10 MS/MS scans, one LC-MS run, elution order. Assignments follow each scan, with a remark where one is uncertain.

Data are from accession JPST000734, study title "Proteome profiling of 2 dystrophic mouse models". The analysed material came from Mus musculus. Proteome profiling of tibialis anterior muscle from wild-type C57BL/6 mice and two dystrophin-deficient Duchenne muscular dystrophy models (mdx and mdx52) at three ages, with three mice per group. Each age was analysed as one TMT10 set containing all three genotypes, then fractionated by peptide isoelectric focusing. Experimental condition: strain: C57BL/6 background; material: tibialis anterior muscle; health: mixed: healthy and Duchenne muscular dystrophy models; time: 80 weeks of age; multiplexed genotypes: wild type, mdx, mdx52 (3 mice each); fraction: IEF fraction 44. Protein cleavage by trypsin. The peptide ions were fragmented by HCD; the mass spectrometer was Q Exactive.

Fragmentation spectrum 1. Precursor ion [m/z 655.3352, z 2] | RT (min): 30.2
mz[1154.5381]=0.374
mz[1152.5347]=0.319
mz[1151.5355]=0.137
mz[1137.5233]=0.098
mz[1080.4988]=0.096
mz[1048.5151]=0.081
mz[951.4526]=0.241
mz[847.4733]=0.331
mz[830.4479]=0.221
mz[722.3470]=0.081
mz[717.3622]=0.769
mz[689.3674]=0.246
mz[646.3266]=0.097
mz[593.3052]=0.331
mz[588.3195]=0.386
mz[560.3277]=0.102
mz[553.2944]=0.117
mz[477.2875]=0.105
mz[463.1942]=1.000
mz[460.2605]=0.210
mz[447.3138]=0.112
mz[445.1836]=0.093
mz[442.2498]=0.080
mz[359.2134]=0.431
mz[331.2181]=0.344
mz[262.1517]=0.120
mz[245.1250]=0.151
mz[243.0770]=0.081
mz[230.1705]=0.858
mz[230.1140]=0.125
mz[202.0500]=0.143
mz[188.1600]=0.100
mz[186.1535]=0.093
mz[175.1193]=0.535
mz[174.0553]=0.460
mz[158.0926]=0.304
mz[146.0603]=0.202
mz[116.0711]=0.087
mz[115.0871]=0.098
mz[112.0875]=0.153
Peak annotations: 112.0875 is imm(R-NH3), 158.0926 is y1-NH3, 175.1193 is y1, 230.1140 is int TQ, 230.1705 is tag ion, 245.1250 is y2-NH3, 262.1517 is y2, 331.2181 is a1, 359.2134 is b1, 442.2498 is b2-H2O, 460.2605 is b2, 463.1942 is y3-NH3, 560.3277 is a3, 588.3195 is b3, 593.3052 is y4, 646.3266 is precursor-H2O++, 689.3674 is a4, 717.3622 is b4, 722.3470 is y5, 830.4479 is b5, 951.4526 is y7, 1048.5151 is b6
Peptide: (tmt)-ETQELW(diox)SR
Est. probability: 90%
Competing matches: none found
Chemical formula: C53[13C]4H89N14[15N]O20
Stretches of unproven order: none

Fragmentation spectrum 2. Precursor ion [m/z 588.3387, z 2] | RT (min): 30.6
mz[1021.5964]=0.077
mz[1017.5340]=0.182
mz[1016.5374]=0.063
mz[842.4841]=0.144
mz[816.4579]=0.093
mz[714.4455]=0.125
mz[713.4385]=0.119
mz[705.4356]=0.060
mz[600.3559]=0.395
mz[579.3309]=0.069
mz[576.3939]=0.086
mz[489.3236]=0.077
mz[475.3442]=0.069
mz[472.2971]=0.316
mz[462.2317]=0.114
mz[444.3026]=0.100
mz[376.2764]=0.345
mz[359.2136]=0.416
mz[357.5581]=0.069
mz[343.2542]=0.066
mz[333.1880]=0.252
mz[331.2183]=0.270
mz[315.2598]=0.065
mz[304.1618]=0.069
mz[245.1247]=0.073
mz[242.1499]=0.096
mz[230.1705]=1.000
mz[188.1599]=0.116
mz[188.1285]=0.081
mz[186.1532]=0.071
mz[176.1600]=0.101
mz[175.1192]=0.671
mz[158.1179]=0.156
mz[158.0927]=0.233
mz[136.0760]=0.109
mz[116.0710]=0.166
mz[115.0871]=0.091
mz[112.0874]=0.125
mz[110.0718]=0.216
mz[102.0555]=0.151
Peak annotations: 102.0555 is imm(E), 112.0874 is imm(R-NH3), 158.0927 is y1-NH3, 175.1192 is y1, 230.1705 is tag ion, 242.1499 is int LQ, 245.1247 is y2-NH3, 331.2183 is a1, 333.1880 is y3, 359.2136 is b1, 444.3026 is a2, 462.2317 is y4, 472.2971 is b2, 600.3559 is b3, 713.4385 is b4, 714.4455 is b4 isotope, 816.4579 is y7, 842.4841 is b5
Peptide: (tmt)-ELQIEASR as its M+1 isotope
Est. probability: 99%
Competing matches: none found
Chemical formula: C47[13C]4H88N13[15N]O17
Stretches of unproven order: A6-S7

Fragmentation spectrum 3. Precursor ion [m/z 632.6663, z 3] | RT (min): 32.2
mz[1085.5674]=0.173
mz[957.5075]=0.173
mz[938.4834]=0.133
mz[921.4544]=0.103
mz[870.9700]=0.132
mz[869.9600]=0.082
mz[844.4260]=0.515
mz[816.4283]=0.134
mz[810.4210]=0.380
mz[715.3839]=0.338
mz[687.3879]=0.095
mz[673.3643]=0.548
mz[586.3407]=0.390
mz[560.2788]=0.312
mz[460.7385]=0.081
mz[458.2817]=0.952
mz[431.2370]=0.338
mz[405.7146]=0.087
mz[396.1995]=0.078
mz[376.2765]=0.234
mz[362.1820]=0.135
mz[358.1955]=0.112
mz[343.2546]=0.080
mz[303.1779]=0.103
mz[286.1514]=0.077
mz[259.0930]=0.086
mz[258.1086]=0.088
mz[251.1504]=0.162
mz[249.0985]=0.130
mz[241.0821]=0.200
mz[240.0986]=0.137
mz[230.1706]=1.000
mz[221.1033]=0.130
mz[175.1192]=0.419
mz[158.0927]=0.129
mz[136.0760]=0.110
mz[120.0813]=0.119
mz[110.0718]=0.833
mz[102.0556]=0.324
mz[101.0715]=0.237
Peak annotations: 101.0715 is imm(Q), 102.0556 is imm(E), 110.0718 is imm(H), 158.0927 is y1-NH3, 175.1192 is y1, 230.1706 is tag ion, 240.0986 is int QE-H2O, 241.0821 is int EE-H2O, 251.1504 is int HL, 258.1086 is int QE, 259.0930 is int EE, 286.1514 is y2-NH3, 303.1779 is y2, 358.1955 is b3++, 405.7146 is y6++, 431.2370 is y3, 458.2817 is b1, 460.7385 is y7-H2O++, 560.2788 is y4, 586.3407 is b2, 673.3643 is y5, 687.3879 is a3, 715.3839 is b3, 810.4210 is y6, 816.4283 is a4, 844.4260 is b4, 921.4544 is y7-NH3, 938.4834 is y7, 957.5075 is b5, 1085.5674 is b6
Peptide: (tmt)-K(succ)QEELQHLEQQR as its M+1 isotope
Est. probability: 90%
Competing matches: none found
Chemical formula: C77[13C]4H132N23[15N]O28
Stretches of unproven order: none

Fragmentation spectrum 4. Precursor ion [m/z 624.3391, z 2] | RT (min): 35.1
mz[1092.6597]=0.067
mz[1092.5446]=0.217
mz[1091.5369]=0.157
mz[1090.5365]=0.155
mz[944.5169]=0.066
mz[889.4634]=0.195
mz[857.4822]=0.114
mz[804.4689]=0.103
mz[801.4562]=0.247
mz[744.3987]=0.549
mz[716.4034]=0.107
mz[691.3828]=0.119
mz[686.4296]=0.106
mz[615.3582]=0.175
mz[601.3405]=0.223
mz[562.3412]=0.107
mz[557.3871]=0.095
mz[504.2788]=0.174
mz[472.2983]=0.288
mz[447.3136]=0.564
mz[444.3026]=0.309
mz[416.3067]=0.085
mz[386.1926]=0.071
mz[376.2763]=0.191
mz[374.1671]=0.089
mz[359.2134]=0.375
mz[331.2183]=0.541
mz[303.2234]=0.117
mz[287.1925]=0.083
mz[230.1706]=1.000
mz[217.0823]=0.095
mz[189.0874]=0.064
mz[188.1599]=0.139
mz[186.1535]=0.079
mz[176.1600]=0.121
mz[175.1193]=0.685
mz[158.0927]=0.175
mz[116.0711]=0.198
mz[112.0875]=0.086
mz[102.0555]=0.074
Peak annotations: 102.0555 is imm(E), 112.0875 is imm(R-NH3), 158.0927 is y1-NH3, 175.1193 is y1, 189.0874 is int SE-CO, 217.0823 is int SE, 230.1706 is tag ion, 331.2183 is a1, 359.2134 is b1, 374.1671 is y3-NH3, 386.1926 is int LEE(me), 444.3026 is a2, 472.2983 is b2, 504.2788 is y4, 601.3405 is b3, 716.4034 is a4, 744.3987 is b4, 857.4822 is b5, 889.4634 is y7, 944.5169 is b6
Peptide: (tmt)-ELEE(me)ISER
Est. probability: 30%
Competing matches: (tmt)-ELEE(me)LSER (30%); (tmt)-ELE(me)EISER (25%)

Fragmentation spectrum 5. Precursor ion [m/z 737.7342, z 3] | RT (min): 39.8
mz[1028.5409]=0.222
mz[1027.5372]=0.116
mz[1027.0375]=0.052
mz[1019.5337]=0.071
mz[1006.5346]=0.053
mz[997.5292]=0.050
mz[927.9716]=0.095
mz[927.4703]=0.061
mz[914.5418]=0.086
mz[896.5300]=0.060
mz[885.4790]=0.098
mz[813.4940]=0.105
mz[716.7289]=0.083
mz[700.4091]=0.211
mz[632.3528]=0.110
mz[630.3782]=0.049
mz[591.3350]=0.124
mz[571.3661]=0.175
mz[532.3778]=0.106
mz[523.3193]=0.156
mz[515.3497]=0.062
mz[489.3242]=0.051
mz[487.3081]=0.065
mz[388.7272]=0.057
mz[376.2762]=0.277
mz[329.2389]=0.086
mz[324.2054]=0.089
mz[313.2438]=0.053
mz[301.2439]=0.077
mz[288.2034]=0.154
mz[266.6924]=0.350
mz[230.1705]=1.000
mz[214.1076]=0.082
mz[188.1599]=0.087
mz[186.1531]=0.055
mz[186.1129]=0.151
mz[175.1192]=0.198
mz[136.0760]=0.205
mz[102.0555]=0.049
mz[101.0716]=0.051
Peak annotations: 101.0716 is imm(Q), 102.0555 is imm(E), 136.0760 is imm(Y), 230.1705 is tag ion, 266.6924 is y2++, 324.2054 is y3++, 376.2762 is y1, 388.7272 is y4++, 515.3497 is y2-NH3, 532.3778 is y2, 571.3661 is b2, 630.3782 is y3-NH3, 700.4091 is b3, 813.4940 is b4, 896.5300 is b5-H2O, 914.5418 is b5, 1006.5346 is y6
Peptide: (tmt)-IK(succ)ELTYQTEEDRK(tmt)
Est. probability: 90%
Competing matches: none found
Chemical formula: C91[13C]8H161N21[15N]2O33
Stretches of unproven order: I1-K2, Y6-Q7, T8-E9

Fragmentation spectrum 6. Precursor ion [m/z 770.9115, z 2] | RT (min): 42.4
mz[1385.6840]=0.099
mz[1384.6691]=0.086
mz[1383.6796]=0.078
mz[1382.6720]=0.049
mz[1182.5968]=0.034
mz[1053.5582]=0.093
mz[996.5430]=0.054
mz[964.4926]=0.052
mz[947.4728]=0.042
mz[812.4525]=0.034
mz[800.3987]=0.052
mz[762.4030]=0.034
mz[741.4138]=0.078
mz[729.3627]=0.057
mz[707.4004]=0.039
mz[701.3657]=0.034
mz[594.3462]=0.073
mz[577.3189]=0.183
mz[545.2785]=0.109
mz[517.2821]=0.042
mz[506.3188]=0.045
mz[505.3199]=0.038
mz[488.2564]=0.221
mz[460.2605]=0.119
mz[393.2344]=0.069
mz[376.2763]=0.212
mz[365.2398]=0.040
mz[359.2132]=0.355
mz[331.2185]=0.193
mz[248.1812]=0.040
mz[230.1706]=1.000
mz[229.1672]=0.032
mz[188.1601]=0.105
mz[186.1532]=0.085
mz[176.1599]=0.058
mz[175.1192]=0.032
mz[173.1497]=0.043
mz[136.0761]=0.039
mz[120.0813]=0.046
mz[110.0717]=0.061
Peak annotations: 120.0813 is imm(F), 230.1706 is tag ion, 331.2185 is a1, 359.2132 is b1, 376.2763 is y1, 460.2605 is a2, 488.2564 is b2, 517.2821 is a3, 545.2785 is b3, 577.3189 is y2-NH3, 594.3462 is y2, 701.3657 is a5, 729.3627 is b5, 741.4138 is y3, 800.3987 is b6, 812.4525 is y4, 947.4728 is b7, 996.5430 is y6, 1053.5582 is y7, 1182.5968 is y8
Peptide: (tmt)-EEGPSAFW(diox)K(tmt)
Est. probability: 90%
Competing matches: none found
Chemical formula: C65[13C]8H107N13[15N]2O21
Stretches of unproven order: P4-S5

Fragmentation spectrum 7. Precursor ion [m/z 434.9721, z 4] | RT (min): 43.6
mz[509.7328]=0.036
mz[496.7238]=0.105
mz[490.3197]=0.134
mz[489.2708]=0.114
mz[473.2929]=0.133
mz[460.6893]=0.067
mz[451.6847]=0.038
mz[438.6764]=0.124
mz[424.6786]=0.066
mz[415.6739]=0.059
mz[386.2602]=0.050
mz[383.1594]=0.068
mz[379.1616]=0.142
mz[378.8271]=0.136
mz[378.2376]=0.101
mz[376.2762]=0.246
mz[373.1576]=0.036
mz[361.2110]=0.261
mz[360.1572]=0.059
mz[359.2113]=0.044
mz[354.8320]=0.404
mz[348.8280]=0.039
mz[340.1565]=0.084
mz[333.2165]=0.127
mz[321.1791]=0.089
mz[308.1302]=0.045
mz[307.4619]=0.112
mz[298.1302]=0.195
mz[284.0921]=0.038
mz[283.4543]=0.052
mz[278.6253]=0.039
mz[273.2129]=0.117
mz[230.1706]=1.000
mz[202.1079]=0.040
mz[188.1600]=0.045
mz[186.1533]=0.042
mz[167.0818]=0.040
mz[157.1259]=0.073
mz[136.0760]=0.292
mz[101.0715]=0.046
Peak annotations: 101.0715 is imm(Q), 136.0760 is imm(Y), 230.1706 is tag ion, 333.2165 is a1, 361.2110 is b1, 376.2762 is y1, 473.2929 is y2-NH3, 489.2708 is b2, 490.3197 is y2
Peptide: (tmt)-MQTYEVDLNK(tmt) and a calcium ion in place of two protons (+37.947 Da), position not fixed by the fragments
Est. probability: 40%
Competing matches: none found

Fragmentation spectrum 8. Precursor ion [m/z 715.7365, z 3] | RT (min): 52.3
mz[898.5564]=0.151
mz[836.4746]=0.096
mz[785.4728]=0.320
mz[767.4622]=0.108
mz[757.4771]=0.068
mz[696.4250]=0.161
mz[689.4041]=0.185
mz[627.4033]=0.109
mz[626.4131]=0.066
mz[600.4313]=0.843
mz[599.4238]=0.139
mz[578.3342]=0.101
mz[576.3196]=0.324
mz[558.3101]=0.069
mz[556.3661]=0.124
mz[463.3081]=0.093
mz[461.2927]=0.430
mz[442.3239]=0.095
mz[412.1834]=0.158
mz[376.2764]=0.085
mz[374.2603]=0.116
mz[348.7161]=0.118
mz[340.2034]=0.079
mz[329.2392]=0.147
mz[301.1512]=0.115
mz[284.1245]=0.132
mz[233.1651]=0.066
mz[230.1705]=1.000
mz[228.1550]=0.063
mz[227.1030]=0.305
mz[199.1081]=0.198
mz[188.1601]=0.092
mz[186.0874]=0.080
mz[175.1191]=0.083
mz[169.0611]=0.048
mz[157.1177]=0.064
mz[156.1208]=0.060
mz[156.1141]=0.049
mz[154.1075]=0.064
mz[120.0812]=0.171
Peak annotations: 230.1705 is tag ion, 284.1245 is int PEG, 329.2392 is b1, 376.2764 is y1, 412.1834 is int PEGQ, 442.3239 is b2, 463.3081 is y2, 556.3661 is b3, 627.4033 is b4, 696.4250 is b5-H2O, 757.4771 is a6, 767.4622 is b6-H2O, 785.4728 is b6, 836.4746 is y5, 898.5564 is b7
Peptide: (tmt)-VLNASAIPEGQYID(-h2o)SK(tmt)
Est. probability: 30%
Competing matches: (tmt)-VLNASAIPE(-h2o)GQYIDSK(tmt) (15%)

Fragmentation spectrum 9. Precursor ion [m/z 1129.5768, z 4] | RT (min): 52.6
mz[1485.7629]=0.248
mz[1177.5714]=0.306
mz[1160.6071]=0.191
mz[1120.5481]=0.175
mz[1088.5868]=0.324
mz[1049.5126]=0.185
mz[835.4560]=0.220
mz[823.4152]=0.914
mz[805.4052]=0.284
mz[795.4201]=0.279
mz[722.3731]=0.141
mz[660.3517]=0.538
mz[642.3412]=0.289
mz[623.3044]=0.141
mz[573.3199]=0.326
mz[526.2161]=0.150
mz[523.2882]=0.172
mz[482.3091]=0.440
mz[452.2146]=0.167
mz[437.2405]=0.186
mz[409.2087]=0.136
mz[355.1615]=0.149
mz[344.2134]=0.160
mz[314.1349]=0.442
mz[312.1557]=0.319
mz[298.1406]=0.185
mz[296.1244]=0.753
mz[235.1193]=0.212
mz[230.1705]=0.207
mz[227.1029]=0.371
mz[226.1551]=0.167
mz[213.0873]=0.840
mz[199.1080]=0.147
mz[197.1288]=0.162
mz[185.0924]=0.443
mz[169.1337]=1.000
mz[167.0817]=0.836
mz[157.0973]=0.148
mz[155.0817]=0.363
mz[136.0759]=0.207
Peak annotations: 136.0759 is imm(Y), 230.1705 is tag ion, 296.1244 is int PSE-H2O, 298.1406 is int PEA, 312.1557 is int PDV, 314.1349 is int PSE, 344.2134 is b1, 355.1615 is int PEAG, 409.2087 is int PDVP, 437.2405 is int PPLE, 452.2146 is int PEAGP, 482.3091 is y4, 526.2161 is int PSEPD, 573.3199 is b3, 623.3044 is int PPLEGE, 642.3412 is b4-H2O, 660.3517 is b4, 795.4201 is a5, 805.4052 is b5-H2O, 823.4152 is b5, 1049.5126 is b7, 1088.5868 is y10, 1120.5481 is b8, 1160.6071 is y21++, 1177.5714 is b9, 1485.7629 is y13
Peptide: (tmt)-NTQSYPEAGPVPSEPDVPVPPLEGEVLPHYPESGHVPPLR as its M+2 isotope
Est. probability: 90%
Competing matches: none found
Chemical formula: C202[13C]4H311N50[15N]O63
Stretches of unproven order: T2-Q3, P6-E7, P10-V19, P20-L27, P28-Y30, P31-V36, P37-R40

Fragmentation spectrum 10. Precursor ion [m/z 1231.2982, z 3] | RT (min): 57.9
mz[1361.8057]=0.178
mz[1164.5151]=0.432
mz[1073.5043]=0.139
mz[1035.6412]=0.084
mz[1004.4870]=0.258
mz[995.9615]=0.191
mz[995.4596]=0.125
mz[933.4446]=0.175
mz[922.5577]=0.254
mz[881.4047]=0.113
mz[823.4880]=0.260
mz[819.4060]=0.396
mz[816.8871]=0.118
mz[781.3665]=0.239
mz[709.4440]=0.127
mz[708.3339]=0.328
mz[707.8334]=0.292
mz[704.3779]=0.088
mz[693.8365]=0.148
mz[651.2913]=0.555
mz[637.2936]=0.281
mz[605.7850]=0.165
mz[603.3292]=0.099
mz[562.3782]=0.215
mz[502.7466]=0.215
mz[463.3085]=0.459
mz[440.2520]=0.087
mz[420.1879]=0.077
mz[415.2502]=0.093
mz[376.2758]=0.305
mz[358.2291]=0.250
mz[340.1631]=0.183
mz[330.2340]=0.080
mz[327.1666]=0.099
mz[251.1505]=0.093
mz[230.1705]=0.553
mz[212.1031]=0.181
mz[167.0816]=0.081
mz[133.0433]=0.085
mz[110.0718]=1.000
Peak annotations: 110.0718 is imm(H), 133.0433 is imm(C(cam)), 212.1031 is int PN, 230.1705 is tag ion, 251.1505 is int HL, 327.1666 is int PASA, 330.2340 is a1, 340.1631 is int PNQ, 358.2291 is b1, 376.2758 is y1, 415.2502 is b2, 440.2520 is int PASAI, 463.3085 is y2, 562.3782 is y3, 603.3292 is b4, 651.2913 is b10++, 704.3779 is b5, 707.8334 is b11++, 708.3339 is b11++ isotope, 709.4440 is y4, 781.3665 is b12++, 816.8871 is b13++, 819.4060 is b6, 823.4880 is y5, 881.4047 is b14++, 922.5577 is y6, 933.4446 is b7, 995.4596 is b16++, 995.9615 is b16++ isotope, 1004.4870 is b8, 1035.6412 is y7, 1164.5151 is b9, 1361.8057 is y11
Peptide: (tmt)-QGSTTDNAC(cam)HLFAELDPNQPASAIVNFVSK(tmt) as its M+2 isotope
Est. probability: 98%
Competing matches: none found
Chemical formula: C155[13C]8H255N41[15N]2O52S
Stretches of unproven order: S3-T4, L15-D16, P17-Q19, P20-A23